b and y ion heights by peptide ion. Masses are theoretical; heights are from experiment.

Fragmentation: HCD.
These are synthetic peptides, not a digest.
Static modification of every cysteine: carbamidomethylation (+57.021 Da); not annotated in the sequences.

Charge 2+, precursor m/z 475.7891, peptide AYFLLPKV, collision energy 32
* 118.086=2 = y1
* 235.108=32 = b2
* 246.181=15 = y2
* 343.234=100 = y3
* 358.739=2 = y6^2
* 382.176=12 = b3
* 456.318=29 = y4
* 495.260=2 = b4
* 569.402=15 = y5
* 716.471=31 = y6
* 879.534=1 = y7

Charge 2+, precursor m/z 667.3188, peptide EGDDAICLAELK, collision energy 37
* 147.113=36 = y1
* 187.071=13 = b2
* 260.197=51 = y2
* 302.098=17 = b3
* 389.239=27 = y3
* 417.125=5 = b4
* 460.277=49 = y4
* 488.162=8 = b5
* 573.361=31 = y5
* 733.391=100 = y6
* 846.475=44 = y7
* 917.512=15 = y8
* 1032.539=8 = y9
* 1147.566=4 = y10
* 1204.588=3 = y11

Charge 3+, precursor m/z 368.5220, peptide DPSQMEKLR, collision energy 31
* 175.119=64 = y1
* 208.653=3 = y3^2
* 213.087=9 = b2
* 273.174=4 = y4^2
* 288.203=60 = y2
* 338.694=16 = y5^2
* 402.723=7 = y6^2
* 416.298=64 = y3
* 446.239=51 = y7^2
* 494.766=6 = y8^2
* 545.341=64 = y4
* 676.381=100 = y5
* 804.440=11 = y6
* 891.472=22 = y7

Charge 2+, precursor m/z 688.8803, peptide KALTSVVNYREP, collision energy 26
* 116.071=38 = y1
* 200.139=29 = b2
* 245.113=11 = y2
* 313.223=32 = b3
* 401.214=23 = y3
* 414.271=26 = b4
* 564.278=23 = y4
* 566.827=23 = b10^2
* 600.372=38 = b6
* 631.349=76 = b11^2
* 678.321=54 = y5
* 699.440=20 = b7
* 777.389=79 = y6
* 876.457=50 = y7
* 963.489=87 = y8
* 1064.537=100 = y9
* 1177.621=66 = y10
* 1248.658=45 = y11

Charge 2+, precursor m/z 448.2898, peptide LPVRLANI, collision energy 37
* 132.102=19 = y1
* 211.144=6 = b2
* 233.660=2 = b4^2
* 246.145=6 = y2
* 317.182=1 = y3
* 391.748=6 = y7^2
* 466.314=17 = b4
* 579.398=4 = b5
* 586.367=17 = y5
* 650.435=9 = b6
* 685.436=47 = y6
* 764.478=24 = b7
* 782.488=100 = y7

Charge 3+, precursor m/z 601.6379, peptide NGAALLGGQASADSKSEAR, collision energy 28
* 172.072=17 = b2
* 175.119=6 = y1
* 243.109=39 = b3
* 246.156=6 = y2
* 314.146=24 = b4
* 427.230=10 = b5
* 462.231=3 = y4
* 475.731=3 = y9^2
* 511.249=3 = y10^2
* 540.314=4 = b6
* 575.278=4 = y11^2
* 603.789=14 = y12^2
* 632.300=100 = y13^2
* 677.358=7 = y6
* 688.842=85 = y14^2
* 745.384=48 = y15^2
* 780.902=54 = y16^2
* 782.416=3 = b9
* 792.385=8 = y7
* 816.421=11 = y17^2
* 844.932=4 = y18^2
* 863.422=6 = y8
* 950.454=15 = y9
* 1021.491=10 = y10

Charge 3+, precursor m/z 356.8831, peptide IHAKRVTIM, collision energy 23
* 150.058=69 = y1
* 251.150=24 = b2
* 263.142=2 = y2
* 322.187=3 = b3
* 403.753=62 = b7^2
* 409.749=14 = y7^2
* 460.295=100 = b8^2
* 478.279=51 = y8^2
* 747.455=1 = y6
* 806.500=6 = b7
* 818.492=1 = y7

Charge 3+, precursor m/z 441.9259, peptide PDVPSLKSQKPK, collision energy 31
* 147.113=17 = y1
* 213.087=66 = b2
* 244.166=28 = y2
* 294.179=5 = y5^2
* 312.155=28 = b3
* 358.227=7 = y6^2
* 372.261=6 = y3
* 414.769=4 = y7^2
* 458.285=8 = y8^2
* 496.240=10 = b5
* 500.319=4 = y4
* 506.811=100 = y9^2
* 540.806=2 = b10^2
* 556.345=20 = y10^2
* 587.351=43 = y5
* 609.324=3 = b6
* 613.859=25 = y11^2
* 715.446=17 = y6
* 828.530=4 = y7
* 915.562=7 = y8
* 1012.615=11 = y9

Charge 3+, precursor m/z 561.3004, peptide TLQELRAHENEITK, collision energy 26
* 147.113=4 = y1
* 215.139=16 = b2
* 248.160=4 = y2
* 539.786=2 = b9^2
* 549.289=4 = y9^2
* 605.831=7 = y10^2
* 661.328=7 = b11^2
* 670.352=22 = y11^2
* 717.870=4 = b12^2
* 733.373=2 = y6
* 734.381=100 = y12^2
* 768.394=2 = b13^2
* 790.923=5 = y13^2

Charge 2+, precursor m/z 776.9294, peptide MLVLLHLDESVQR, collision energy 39
* 175.119=31 = y1
* 245.132=100 = b2
* 303.178=6 = y2
* 344.200=60 = b3
* 402.246=2 = y3
* 457.284=10 = b4
* 489.278=19 = y4
* 492.249=28 = y8^2
* 548.791=3 = y9^2
* 618.321=43 = y5
* 733.348=32 = y6
* 846.432=53 = y7
* 983.490=63 = y8
* 1096.575=34 = y9
* 1209.659=20 = y10
* 1308.727=8 = y11